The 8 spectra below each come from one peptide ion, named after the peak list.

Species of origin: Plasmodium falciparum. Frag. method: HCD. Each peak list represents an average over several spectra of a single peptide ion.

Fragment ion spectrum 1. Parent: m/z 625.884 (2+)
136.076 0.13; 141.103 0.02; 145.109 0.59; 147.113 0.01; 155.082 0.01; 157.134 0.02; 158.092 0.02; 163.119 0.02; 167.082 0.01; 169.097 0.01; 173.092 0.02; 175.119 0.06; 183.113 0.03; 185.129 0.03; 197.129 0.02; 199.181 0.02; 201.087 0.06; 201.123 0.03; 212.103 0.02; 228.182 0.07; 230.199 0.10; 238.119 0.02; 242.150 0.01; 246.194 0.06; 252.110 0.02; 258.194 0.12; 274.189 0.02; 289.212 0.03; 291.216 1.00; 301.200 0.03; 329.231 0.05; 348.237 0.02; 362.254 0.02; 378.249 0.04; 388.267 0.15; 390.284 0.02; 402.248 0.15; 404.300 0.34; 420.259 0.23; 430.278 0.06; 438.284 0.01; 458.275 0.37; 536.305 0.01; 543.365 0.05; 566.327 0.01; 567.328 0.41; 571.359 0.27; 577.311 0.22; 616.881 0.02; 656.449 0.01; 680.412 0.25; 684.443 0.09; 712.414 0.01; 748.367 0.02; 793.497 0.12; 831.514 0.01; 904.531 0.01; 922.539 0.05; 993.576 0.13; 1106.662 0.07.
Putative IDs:
  [+144.1021]-IAELLFEK[+144.1021] [confident]
Modifications: an iTRAQ 4-plex tag on the N-terminus and an iTRAQ 4-plex tag on K8; Order not fixed by the main ion series: none
Ions assigned: 145.11: tag ion | 173.09: internal AE-CO | 201.09: internal AE | 230.20: a1 | 258.19: b1 | 274.19: y1-NH3 | 291.22: y1 | 329.23: b2 | 402.25: y2-H2O | 420.26: y2 | 430.28: a3 | 458.28: b3 | 543.37: a4 | 567.33: y3 | 571.36: b4 | 616.88: prec-H2O²⁺ | 656.45: a5 | 680.41: y4 | 684.44: b5 | 793.50: y5 | 831.51: b6 | 904.53: y6-H2O | 922.54: y6 | 993.58: y7

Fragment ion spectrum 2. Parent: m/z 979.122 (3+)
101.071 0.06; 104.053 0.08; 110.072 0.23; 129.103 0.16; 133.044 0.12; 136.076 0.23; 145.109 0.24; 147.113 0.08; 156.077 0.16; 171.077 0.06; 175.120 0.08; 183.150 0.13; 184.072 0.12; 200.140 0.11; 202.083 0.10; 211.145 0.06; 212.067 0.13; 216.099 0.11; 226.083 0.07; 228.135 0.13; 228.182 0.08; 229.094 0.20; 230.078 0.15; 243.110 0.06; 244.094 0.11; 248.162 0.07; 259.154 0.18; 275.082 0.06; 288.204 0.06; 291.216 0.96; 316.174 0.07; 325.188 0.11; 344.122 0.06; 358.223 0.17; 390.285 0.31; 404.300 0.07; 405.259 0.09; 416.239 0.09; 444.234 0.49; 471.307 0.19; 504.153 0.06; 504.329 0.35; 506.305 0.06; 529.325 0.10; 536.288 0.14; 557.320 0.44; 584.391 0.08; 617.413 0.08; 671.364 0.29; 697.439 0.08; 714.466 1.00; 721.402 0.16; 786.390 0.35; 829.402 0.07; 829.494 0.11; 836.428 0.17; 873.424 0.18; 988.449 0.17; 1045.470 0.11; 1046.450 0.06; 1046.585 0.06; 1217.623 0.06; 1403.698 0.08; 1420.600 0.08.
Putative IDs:
  [+144.1021]-GNQINDSNGC[+57.0215]TNIGEC[+57.0215]NNDPLNVK[+144.1021] [confident]
Modifications: an iTRAQ 4-plex tag on the N-terminus, carbamidomethylation on C10, carbamidomethylation on C16 and an iTRAQ 4-plex tag on K24; Order not fixed by the main ion series: G1-N2, N8-E15, C16-N18
Ions assigned: 101.07: Imm-Q | 133.04: Imm-C(cam) | 145.11: tag ion | 183.15: internal PL-CO | 184.07: internal SN-H2O | 200.14: internal IN-CO | 202.08: internal SN | 211.15: internal PL | 216.10: internal TN | 228.14: internal IN | 229.09: internal NN | 230.08: internal ND | 243.11: internal NQ | 275.08: internal C[+57.0215]N | 291.22: y1 | 316.17: b2 | 325.19: internal PLN | 344.12: internal NND | 390.29: y2 | 416.24: a3 | 444.23: b3 | 504.15: internal C[+57.0215]NND | 504.33: y3 | 529.33: a4 | 557.32: b4 | 617.41: y4 | 671.36: b5 | 697.44: y5-NH3 | 714.47: y5 | 786.39: b6 | 829.49: y6 | 873.42: b7 | 1217.62: y9

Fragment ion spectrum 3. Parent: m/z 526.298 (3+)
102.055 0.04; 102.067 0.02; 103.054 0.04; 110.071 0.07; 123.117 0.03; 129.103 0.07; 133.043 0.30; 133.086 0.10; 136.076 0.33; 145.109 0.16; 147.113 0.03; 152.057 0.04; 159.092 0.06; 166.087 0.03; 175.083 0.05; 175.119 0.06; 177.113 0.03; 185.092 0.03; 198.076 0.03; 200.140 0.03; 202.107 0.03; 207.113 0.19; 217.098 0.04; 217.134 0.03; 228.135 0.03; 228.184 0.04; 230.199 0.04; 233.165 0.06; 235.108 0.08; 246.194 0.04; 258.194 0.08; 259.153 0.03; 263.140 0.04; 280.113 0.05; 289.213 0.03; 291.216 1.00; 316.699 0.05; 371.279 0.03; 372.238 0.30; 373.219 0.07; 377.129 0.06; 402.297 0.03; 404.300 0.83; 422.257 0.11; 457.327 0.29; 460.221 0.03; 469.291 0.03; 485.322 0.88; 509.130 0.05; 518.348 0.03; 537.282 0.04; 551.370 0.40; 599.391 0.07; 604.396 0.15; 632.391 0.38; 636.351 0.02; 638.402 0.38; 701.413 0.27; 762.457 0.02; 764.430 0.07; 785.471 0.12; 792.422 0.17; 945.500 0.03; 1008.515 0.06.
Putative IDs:
  [+144.1021]-LNLFC[+57.0215]FSFLK[+144.1021] [confident]
Modifications: an iTRAQ 4-plex tag on the N-terminus, carbamidomethylation on C5 and an iTRAQ 4-plex tag on K10; Order not fixed by the main ion series: none
Ions assigned: 133.04: Imm-C(cam) | 145.11: tag ion | 200.14: internal NL-CO | 207.11: internal FS-CO | 217.10: internal FS-H2O | 228.14: internal NL | 230.20: a1 | 235.11: internal FS | 258.19: b1 | 291.22: y1 | 372.24: b2 | 404.30: y2 | 457.33: a3 | 485.32: b3 | 551.37: y3 | 604.40: a4 | 632.39: b4 | 638.40: y4 | 764.43: a5 | 785.47: y5 | 792.42: b5 | 945.50: y6 | 1008.52: b7-H2O

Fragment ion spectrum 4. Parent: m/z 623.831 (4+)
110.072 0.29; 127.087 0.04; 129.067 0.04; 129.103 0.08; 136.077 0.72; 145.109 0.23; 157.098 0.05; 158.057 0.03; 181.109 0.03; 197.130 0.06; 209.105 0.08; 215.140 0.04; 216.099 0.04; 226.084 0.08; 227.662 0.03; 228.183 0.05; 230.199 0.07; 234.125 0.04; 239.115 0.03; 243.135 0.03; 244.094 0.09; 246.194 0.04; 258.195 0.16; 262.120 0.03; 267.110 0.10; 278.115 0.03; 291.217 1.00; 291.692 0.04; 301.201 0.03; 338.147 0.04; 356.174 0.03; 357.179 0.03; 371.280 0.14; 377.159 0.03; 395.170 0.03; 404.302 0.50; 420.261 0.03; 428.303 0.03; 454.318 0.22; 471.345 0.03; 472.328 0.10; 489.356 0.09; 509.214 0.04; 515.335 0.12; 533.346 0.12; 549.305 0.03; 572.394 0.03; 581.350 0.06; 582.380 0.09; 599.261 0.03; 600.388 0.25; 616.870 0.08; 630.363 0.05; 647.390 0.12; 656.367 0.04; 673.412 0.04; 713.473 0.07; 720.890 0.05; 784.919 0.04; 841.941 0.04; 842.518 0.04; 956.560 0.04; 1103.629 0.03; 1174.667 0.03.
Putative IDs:
  [+144.1021]-LLTQLENFAHEQNYNELK[+144.1021] [confident]
Modifications: an iTRAQ 4-plex tag on the N-terminus and an iTRAQ 4-plex tag on K18; Order not fixed by the main ion series: none
Ions assigned: 110.07: Imm-H | 136.08: Imm-Y | 145.11: tag ion | 181.11: internal AH-CO | 197.13: internal LT-H2O | 209.11: internal AH | 215.14: internal LT | 216.10: internal EN-CO | 226.08: internal EN-H2O | 230.20: a1 | 234.13: internal NF-CO | 239.12: internal HE-CO | 243.14: internal LE | 244.09: internal EN | 258.20: b1 | 262.12: internal NF | 267.11: internal HE | 278.12: internal NY | 291.22: y1 | 338.15: internal AHE | 356.17: internal FAH | 357.18: internal LEN | 371.28: b2 | 377.16: internal HEQ-H2O | 395.17: internal HEQ | 404.30: y2 | 454.32: b3-H2O | 472.33: b3 | 509.21: internal HEQN | 515.34: y3-H2O | 533.35: y3 | 572.39: a4 | 582.38: b4-H2O | 600.39: b4 | 630.36: y4-NH3 | 647.39: y4 | 656.37: b10²⁺ | 713.47: b5 | 720.89: b11²⁺ | 784.92: b12²⁺ | 841.94: b13²⁺ | 842.52: b6 | 956.56: b7 | 1103.63: b8 | 1174.67: b9

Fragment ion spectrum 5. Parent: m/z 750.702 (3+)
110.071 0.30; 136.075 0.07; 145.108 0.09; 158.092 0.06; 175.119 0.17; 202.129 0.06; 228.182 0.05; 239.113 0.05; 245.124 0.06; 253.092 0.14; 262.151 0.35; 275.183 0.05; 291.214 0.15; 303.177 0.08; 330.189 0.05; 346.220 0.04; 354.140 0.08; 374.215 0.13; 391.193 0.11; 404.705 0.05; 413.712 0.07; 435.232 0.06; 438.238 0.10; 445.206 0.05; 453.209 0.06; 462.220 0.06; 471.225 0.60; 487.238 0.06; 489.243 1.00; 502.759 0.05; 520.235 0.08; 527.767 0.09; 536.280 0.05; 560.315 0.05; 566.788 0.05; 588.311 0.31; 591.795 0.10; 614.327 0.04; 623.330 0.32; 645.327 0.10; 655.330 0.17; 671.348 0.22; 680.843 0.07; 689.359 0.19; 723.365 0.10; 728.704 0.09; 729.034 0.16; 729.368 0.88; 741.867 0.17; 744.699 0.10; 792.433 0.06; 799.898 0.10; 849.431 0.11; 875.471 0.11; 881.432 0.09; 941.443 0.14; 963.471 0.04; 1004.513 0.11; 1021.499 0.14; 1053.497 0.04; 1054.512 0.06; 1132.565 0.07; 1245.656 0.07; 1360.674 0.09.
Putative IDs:
  [+144.1021]-GTADVTHDLQEM[+15.9949]K[+144.1021]EESR [confident]
Modifications: an iTRAQ 4-plex tag on the N-terminus, oxidation on M12 and an iTRAQ 4-plex tag on K13; Order not fixed by the main ion series: E11-M12
Ions assigned: 110.07: Imm-H | 145.11: tag ion | 158.09: y1-NH3 | 175.12: y1 | 202.13: b1 | 239.11: internal TH | 245.12: y2-NH3 | 253.09: internal HD | 262.15: y2 | 275.18: a2 | 303.18: b2 | 346.22: a3 | 354.14: internal THD | 374.22: b3 | 391.19: y3 | 404.71: b7-H2O²⁺ | 413.71: b7²⁺ | 453.21: internal DVTH | 462.22: b8-H2O²⁺ | 471.23: b8²⁺ | 489.24: b4 | 520.24: y4 | 527.77: b9²⁺ | 560.32: a5 | 588.31: b5 | 591.80: b10²⁺ | 623.33: y9-CH4SO²⁺ | 655.33: y9²⁺ | 671.35: b6-H2O | 689.36: b6 | 729.37: prec-CH4SO³⁺ | 744.70: prec-H2O³⁺ | 792.43: y5 | 849.43: y13-CH4SO²⁺ | 875.47: y6-CH4SO | 881.43: y13²⁺ | 941.44: b8 | 1004.51: y7-CH4SO | 1132.57: y8-CH4SO | 1245.66: y9-CH4SO | 1360.67: y10-CH4SO

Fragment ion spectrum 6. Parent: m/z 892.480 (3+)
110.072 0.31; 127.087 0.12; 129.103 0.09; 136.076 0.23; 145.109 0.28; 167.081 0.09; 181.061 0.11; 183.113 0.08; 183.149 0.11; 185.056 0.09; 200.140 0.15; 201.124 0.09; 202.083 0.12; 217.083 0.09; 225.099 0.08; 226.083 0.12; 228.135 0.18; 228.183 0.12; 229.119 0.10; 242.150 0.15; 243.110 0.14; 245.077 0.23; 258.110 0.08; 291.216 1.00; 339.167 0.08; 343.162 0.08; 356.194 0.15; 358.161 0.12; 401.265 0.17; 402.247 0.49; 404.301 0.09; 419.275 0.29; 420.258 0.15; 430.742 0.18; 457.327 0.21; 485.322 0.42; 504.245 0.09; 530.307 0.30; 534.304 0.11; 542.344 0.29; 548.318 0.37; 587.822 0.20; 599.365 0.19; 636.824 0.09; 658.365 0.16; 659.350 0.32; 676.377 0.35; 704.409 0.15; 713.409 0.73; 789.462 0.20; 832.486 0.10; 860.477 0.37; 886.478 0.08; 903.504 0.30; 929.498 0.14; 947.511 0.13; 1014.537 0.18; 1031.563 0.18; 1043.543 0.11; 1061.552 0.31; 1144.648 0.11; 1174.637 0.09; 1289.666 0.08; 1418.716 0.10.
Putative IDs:
  [+144.1021]-INIGGNFSNIDELIQNIQEQK[+144.1021] [confident]
Modifications: an iTRAQ 4-plex tag on the N-terminus and an iTRAQ 4-plex tag on K21; Order not fixed by the main ion series: I1-I3
Ions assigned: 145.11: tag ion | 200.14: internal NI-CO | 201.12: internal ID-CO | 202.08: internal SN | 217.08: internal DE-CO | 228.14: internal NI | 229.12: internal ID | 242.15: internal IQ | 243.11: internal QN | 245.08: internal DE | 258.11: internal QE | 291.22: y1 | 343.16: internal NID | 356.19: internal IQN | 358.16: internal IDE | 401.27: y2-H2O | 402.25: y2-NH3 | 419.28: y2 | 457.33: a3 | 485.32: b3 | 530.31: y3-H2O | 542.34: b4 | 548.32: y3 | 599.37: b5 | 658.37: y4-H2O | 659.35: y4-NH3 | 676.38: y4 | 713.41: b6 | 789.46: y5 | 832.49: a7 | 860.48: b7 | 886.48: prec-H2O³⁺ | 903.50: y6 | 929.50: b8-H2O | 947.51: b8 | 1014.54: y7-NH3 | 1031.56: y7 | 1043.54: b9-H2O | 1061.55: b9 | 1144.65: y8 | 1174.64: b10 | 1289.67: b11 | 1418.72: b12

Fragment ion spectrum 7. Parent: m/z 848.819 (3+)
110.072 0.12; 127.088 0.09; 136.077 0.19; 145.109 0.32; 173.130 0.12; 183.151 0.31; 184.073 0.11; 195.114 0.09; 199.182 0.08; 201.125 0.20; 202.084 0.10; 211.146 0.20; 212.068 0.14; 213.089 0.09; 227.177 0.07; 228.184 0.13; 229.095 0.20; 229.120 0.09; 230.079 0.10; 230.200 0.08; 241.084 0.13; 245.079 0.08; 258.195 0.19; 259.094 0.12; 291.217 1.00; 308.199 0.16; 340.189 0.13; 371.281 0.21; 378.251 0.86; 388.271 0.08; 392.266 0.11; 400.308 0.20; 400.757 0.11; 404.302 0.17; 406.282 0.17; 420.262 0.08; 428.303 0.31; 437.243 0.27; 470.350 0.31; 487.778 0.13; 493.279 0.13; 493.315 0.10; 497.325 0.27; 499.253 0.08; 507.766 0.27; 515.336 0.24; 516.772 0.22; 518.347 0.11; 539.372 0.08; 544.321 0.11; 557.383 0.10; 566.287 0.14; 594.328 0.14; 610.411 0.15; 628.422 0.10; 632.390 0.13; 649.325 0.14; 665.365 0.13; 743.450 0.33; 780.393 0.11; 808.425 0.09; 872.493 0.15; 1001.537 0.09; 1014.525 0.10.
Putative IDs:
  [+144.1021]-IIVSC[+57.0215]NNSLLLLSNNLNNLK[+144.1021] [probable]
Modifications: an iTRAQ 4-plex tag on the N-terminus, carbamidomethylation on C5 and an iTRAQ 4-plex tag on K20; Order not fixed by the main ion series: C5-L16
Ions assigned: 145.11: tag ion | 230.20: a1 | 258.20: b1 | 291.22: y1 | 371.28: b2 | 404.30: y2 | 470.35: b3 | 518.35: y3 | 539.37: b4-H2O | 557.38: b4 | 632.39: y4 | 1014.53: b8-H2O

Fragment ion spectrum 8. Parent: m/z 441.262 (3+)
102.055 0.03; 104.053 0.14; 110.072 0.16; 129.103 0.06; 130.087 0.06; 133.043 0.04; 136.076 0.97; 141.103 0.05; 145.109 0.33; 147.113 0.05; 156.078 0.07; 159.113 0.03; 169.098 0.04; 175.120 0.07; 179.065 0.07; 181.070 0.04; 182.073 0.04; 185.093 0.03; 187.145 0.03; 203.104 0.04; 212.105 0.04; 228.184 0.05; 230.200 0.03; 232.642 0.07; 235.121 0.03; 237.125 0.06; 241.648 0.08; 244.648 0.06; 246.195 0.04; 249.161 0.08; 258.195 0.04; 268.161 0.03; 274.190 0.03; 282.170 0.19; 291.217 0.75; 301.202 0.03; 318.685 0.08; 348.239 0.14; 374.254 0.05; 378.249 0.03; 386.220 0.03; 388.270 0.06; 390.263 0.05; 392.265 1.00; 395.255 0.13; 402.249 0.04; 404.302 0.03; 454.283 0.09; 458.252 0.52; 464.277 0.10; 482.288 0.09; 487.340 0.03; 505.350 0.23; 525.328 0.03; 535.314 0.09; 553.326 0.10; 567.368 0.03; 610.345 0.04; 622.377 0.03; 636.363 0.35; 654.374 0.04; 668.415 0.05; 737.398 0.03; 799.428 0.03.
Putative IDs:
  [+144.1021]-HLSATYITK[+144.1021] [confident]
Modifications: an iTRAQ 4-plex tag on the N-terminus and an iTRAQ 4-plex tag on K9; From protein: Aminopeptidase N (M1AAP, O96935); Organism: Plasmodium falciparum; Order not fixed by the main ion series: none
Ions assigned: 110.07: Imm-H | 136.08: Imm-Y | 145.11: tag ion | 232.64: b3-H2O²⁺ | 241.65: b3²⁺ | 268.16: b4-H2O²⁺ | 274.19: y1-NH3 | 282.17: b1 | 291.22: y1 | 318.69: b5-H2O²⁺ | 374.25: y2-H2O | 392.27: y2 | 395.26: b2 | 482.29: b3 | 487.34: y3-H2O | 505.35: y3 | 525.33: a4 | 535.31: b4-H2O | 553.33: b4 | 636.36: b5-H2O | 654.37: b5 | 668.42: y4 | 799.43: b6-H2O